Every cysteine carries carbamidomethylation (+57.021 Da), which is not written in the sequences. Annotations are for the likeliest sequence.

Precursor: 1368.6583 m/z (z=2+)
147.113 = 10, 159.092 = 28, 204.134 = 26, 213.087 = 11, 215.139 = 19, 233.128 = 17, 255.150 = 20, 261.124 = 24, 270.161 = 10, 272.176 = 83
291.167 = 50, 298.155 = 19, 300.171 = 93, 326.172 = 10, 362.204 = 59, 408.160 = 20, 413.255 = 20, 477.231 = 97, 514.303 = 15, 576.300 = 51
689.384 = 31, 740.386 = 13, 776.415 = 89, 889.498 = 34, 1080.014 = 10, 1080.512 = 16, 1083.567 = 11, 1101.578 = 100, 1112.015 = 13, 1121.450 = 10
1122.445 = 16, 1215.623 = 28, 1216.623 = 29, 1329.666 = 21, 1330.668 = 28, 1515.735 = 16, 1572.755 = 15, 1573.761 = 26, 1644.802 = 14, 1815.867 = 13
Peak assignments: 147.11 = y1 +K | 204.13 = y2 +G | 291.17 = y3 +S | 362.20 = y4 +A | 477.23 = y5 +D | 576.30 = y6 +V | 689.38 = y7 +L | 776.42 = y8 +S | 889.50 = y9 +I | 1101.58 = y11 +PD | 1215.62 = y12 +N | 1329.67 = y13 +N | 1515.74 = y14 +W | 1572.76 = y15 +G | 1815.87 = y18 +GN(deam)A | 1112.02 = y21^2 +PYM(ox) | 300.17 = b2 +WL | 413.26 = b3 +L | 514.30 = b4 +T | 1083.57 = y11-H2O | 272.18 = a2 | 213.09 = internal-PD | 215.14 = internal-LT | 233.13 = internal-PY-CO | 261.12 = internal-PY | 326.17 = internal-PDI | 408.16 = internal-PYM(ox) | 159.09 = imm W | 1216.62 = y12 13C | 1330.67 = y13 13C | 1573.76 = y15 13C
Peptide matches:
  WLLTPYM(ox)GN(deam)AGWNNPDISLVDASGK (confidence 40%)
  WLLTPYM(ox)GNAGWN(deam)NPDISLVDASGK (confidence 15%)
  WLLTPYM(ox)GNAGWNNPDISLVDASGK via the M+1 peak (confidence 10%)
  WLLTPYM(ox)GNAGWNN(deam)PDISLVDASGK (confidence 5%)

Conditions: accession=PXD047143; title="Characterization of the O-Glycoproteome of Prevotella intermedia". Material from Prevotella intermedia ATCC 25611 = DSM 20706 was analysed. Sample details: strain: ATCC 25611. Digestion: trypsin. Run on Orbitrap Fusion Lumos.